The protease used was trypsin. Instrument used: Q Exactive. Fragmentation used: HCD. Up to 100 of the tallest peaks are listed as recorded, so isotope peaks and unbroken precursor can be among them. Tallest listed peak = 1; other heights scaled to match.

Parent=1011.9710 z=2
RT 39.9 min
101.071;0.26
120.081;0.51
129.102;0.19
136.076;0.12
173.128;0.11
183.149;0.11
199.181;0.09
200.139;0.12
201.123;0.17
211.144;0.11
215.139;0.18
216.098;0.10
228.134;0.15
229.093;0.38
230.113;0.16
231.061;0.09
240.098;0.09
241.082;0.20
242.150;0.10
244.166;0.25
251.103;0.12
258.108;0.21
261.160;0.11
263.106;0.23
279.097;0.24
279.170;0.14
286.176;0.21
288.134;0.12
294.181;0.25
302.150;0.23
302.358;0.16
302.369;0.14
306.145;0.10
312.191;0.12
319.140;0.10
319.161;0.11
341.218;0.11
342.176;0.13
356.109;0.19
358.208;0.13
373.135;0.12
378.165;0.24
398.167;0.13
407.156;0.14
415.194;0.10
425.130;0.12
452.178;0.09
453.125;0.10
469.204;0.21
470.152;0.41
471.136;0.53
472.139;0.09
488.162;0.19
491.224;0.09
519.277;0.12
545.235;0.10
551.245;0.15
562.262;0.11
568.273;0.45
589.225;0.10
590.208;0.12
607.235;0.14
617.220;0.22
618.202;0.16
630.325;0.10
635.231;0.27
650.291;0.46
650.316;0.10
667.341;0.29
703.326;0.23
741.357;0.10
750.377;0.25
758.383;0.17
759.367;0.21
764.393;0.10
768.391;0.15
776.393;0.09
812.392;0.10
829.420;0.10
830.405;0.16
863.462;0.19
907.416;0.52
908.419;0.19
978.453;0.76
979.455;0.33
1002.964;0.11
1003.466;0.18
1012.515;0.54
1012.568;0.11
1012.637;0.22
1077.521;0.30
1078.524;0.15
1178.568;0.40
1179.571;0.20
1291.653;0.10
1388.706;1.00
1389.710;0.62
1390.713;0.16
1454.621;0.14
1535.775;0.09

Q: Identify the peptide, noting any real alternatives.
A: QEDDFPLTVAGFSEENPK (99%)

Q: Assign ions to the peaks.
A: 244.166: y2 +PK; 358.208: y3 +N; 703.326: y6 +SEE; 907.416: y8 +GF; 978.453: y9 +A; 1077.521: y10 +V; 1178.568: y11 +T; 1291.653: y12 +L; 1388.706: y13 +P; 1535.775: y14 +F; 768.391: y14 2+; 258.108: b2 +QE; 373.135: b3 +D; 488.162: b4 +D; 635.231: b5 +F; 129.102: y1-H2O; 240.098: b2-H2O; 241.082: b2-NH3; 356.109: b3-NH3; 470.152: b4-H2O; 471.136: b4-NH3; 617.220: b5-H2O; 618.202: b5-NH3; 101.071: a1; 230.113: a2; 607.235: a5; 1002.964: prec-H2O 2+; 173.128: internal-TV-CO; 183.149: internal-PL-CO; 201.123: internal-TV; 211.144: internal-PL; 215.139: internal-LT; 228.134: internal-VAG; 231.061: internal-DD; 294.181: internal-PLT-H2O; 312.191: internal-PLT; 120.081: imm F; 472.139: b4-NH3 13C; 908.419: y8 13C; 979.455: y9 13C; 1003.466: prec-H2O 2+ 13C; 1078.524: y10 13C; 1179.571: y11 13C; 1389.710: y13 13C; 1390.713: y13 13C2

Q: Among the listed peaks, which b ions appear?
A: b2, b3, b4 and b5.

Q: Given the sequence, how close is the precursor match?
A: m/z (calc) = 1011.9682; error = +2.8 ppm.

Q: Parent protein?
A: Uncharacterized protein (JBJ86_07855, A0AAN5PHF9), residues 293 to 310; it is shared, with other genes numbering 4.